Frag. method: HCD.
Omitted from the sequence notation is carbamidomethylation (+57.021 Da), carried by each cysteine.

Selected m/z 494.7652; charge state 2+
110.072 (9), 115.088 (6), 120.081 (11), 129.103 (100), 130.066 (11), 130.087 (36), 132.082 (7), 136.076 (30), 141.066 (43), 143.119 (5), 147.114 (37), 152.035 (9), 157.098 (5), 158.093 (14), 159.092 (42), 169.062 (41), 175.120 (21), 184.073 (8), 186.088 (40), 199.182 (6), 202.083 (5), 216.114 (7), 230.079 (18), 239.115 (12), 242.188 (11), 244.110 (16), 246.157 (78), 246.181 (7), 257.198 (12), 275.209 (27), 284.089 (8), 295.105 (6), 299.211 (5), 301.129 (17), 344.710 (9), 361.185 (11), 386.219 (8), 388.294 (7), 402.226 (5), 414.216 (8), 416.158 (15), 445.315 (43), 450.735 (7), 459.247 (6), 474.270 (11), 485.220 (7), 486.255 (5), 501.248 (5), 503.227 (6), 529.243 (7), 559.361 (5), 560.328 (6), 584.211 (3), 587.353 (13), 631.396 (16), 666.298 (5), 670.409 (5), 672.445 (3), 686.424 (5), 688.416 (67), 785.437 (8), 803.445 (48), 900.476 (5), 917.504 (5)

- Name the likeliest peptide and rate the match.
  ANDGWGLKK
How sure: high, 99%
Other candidates: none

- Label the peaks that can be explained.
  m/z 129.103: y1-H2O
m/z 688.416: y6
m/z 803.445: y7
m/z 445.315: y4
m/z 159.092: imm. W
m/z 169.062: b2-NH3
m/z 186.088: b2
m/z 147.114: y1
m/z 130.087: y1-NH3
m/z 275.209: y2
m/z 230.079: int(ND)
m/z 301.129: int(GWG)
m/z 631.396: y5
m/z 244.110: int(GW)
m/z 416.158: int(DGWG)
m/z 158.093: a2
m/z 257.198: y2-H2O
m/z 242.188: int(LK)
m/z 344.710: y6++
m/z 284.089: b3-NH3
m/z 785.437: y7-H2O
m/z 414.216: int(GWGL)
m/z 450.735: y8-NH3++
m/z 388.294: y3
m/z 216.114: int(GW-CO)
m/z 459.247: y8++
m/z 402.226: y7++
m/z 486.255: prec-NH3++
m/z 299.211: int(GLK)
m/z 202.083: int(ND-CO)
m/z 584.211: b6-NH3

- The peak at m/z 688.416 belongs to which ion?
  You are looking at y6 at m/z 688.416, which corresponds to the last 6 residues (GWGLKK), charge 1+.